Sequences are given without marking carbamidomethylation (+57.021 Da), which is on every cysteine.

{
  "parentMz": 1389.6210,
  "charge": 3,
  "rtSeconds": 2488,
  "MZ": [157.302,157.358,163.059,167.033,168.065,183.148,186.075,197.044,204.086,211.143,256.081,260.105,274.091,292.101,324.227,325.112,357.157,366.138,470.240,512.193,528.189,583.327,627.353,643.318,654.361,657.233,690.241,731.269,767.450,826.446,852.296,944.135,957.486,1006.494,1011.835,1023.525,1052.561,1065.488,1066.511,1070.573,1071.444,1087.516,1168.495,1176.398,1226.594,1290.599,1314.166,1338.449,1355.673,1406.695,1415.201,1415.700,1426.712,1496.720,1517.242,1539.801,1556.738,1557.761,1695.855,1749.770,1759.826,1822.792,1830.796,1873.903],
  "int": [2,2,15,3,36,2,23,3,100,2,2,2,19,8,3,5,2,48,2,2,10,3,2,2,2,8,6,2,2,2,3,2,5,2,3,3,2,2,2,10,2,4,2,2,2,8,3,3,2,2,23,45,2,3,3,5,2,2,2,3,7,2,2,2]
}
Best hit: MATPLLMQALPMGALPQGPM[Oxidation]QNATK, glycosylated (about 1541 Da of glycan, composition uncertain), 90%
Identified fragments:
- 204.086: HexNAc oxonium
- 366.138: HexHexNAc oxonium
- 1415.700: Y1++ iso1
- 168.065: HexNAc-2H2O oxonium
- 186.075: HexNAc-H2O oxonium
- 1415.201: Y1++
- 528.189: Hex2HexNAc oxonium
- 1070.573: b10+
- 1759.826: Y5++
- 957.486: b9+
- 1539.801: b15+
- 1087.516: y10+
- 324.227: PLL internal
- 583.327: PLLMQ internal
- 1426.712: b14+
- 357.157: PMGA internal
- 211.143: PL internal
- 654.361: PLLMQA internal
- 470.240: PMGAL internal
- 1052.561: b10-H2O+
- 1556.738: y15+
- 627.353: b6+
- 183.148: PL-CO internal
- 1355.673: b13+
- 260.105: MQ internal

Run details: The digestion used trypsin. Fragmentation type: HCD.